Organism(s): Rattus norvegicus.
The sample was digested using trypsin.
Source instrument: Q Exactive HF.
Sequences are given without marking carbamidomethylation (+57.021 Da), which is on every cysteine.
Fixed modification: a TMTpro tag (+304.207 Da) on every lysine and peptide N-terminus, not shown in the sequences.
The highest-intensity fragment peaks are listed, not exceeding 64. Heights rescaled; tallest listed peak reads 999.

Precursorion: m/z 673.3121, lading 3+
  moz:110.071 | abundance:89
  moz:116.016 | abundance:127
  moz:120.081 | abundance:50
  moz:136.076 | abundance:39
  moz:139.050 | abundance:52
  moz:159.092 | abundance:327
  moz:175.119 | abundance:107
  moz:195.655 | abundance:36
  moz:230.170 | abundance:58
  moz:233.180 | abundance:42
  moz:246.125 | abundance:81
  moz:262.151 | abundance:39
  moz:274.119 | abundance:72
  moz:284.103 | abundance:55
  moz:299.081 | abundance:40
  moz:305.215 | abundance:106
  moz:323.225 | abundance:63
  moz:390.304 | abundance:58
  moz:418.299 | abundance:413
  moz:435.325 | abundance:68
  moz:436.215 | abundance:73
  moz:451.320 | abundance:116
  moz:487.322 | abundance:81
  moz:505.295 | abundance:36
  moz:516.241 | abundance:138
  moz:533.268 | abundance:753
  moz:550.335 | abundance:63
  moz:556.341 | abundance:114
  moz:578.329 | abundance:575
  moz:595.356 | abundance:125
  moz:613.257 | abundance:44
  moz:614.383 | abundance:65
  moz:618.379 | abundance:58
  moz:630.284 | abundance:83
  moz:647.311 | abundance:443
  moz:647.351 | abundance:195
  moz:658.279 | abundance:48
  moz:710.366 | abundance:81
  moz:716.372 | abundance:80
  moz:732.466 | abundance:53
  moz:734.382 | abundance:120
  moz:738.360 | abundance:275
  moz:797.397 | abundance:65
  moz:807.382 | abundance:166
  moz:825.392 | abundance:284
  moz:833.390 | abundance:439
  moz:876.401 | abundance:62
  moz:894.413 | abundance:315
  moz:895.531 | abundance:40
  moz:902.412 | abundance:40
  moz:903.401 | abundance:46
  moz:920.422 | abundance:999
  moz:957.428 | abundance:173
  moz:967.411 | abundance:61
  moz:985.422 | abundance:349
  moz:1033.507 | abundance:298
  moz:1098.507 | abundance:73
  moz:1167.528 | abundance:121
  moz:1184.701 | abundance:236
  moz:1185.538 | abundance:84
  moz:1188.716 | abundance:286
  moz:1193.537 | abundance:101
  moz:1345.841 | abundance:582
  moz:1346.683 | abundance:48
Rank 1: LCCSCISWNPSSSR
How sure: confident, 99%
Chemical formula: C76[13C]7H133N23[15N]2O27S3
Theoretical neutral mass: 2016.9140 Da
Share of listed intensity explained: 67%
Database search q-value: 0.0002
Precursor neutral mass: 2016.914 Da
What each peak is: imm. W 159.092, y1 175.119, int SW-CO 246.125, y2 262.151, int SW 274.119, intact tag 305.215, a1 390.304, b1 418.299, y4 436.215, y5-NH3 516.241, y5 533.268, a2 550.335, b2 578.329, y6-NH3 630.284, y6 647.311, a3 710.366, b3 738.360, a4 797.397, b4-H2O 807.382, b4 825.392, y7 833.390, y8-H2O 902.412, y8-NH3 903.401, y8 920.422, a5 957.428, b5-H2O 967.411, b5 985.422, y9 1033.507, b6 1098.507, b7-H2O 1167.528, b7 1185.538, y10 1193.537